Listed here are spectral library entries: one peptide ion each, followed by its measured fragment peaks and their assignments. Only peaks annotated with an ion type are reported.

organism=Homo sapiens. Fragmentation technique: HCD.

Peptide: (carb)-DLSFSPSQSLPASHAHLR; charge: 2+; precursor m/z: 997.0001
110.071 16 H immonium
120.081 12 F immonium
175.119 27 y1
272.125 17 b2
313.149 12 int. PSQ
322.140 10 int. SFS
341.146 45 b3-18
359.156 17 b3
425.262 7 y3
488.215 12 b4-18
496.300 8 y4
633.353 7 y5
691.866 6 y13-18^2
888.481 100 y8
1001.567 13 y9
1088.591 29 y10
1303.699 12 y12
1400.735 53 y13
1487.773 13 y14
Probability correct: 99%

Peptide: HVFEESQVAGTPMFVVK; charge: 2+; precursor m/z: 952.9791
147.113 8 y1
209.139 100 a2
237.134 86 b2
246.181 24 y2
366.192 26 b3-18
376.170 24 int. PMF
384.198 7 b3
475.238 9 int. PMFV
492.315 9 y4
513.244 9 b4
632.801 9 b12-18^2
641.803 6 b12^2
642.285 11 b5
720.412 56 y6
729.316 7 b6
839.368 11 b7-18
857.373 18 b7
878.475 25 y8
943.979 36 prec-18^2
949.520 35 y9
956.449 31 b8
1027.481 26 b9
1048.580 20 y10
1084.505 6 b10
1167.546 19 b11-18
1185.565 37 b11
1263.668 18 y12
1392.723 10 y13
1413.642 6 b13
1521.743 11 y14
1560.719 9 b14
1668.828 87 y15
1767.893 9 y16
Probability correct: 99%

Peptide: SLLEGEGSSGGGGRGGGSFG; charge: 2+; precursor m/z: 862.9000
120.081 20 F immonium
173.128 60 a2
187.071 6 int. EG
201.123 100 b2
215.138 7 int. LE-28
223.108 6 y2
243.133 31 int. LE
296.196 4 b3-18
300.156 10 int. LEG
314.206 36 b3
429.196 4 int. LEGE
443.248 12 b4
500.274 6 b5
694.322 6 y8
751.343 5 y9
762.830 7 y18^2
808.371 22 y10
853.896 4 prec-18^2
865.388 44 y11
952.418 44 y12
1039.457 26 y13
1096.476 88 y14
1225.511 20 y15
1282.544 75 y16
1411.578 38 y17
1524.657 7 y18
Probability correct: 99%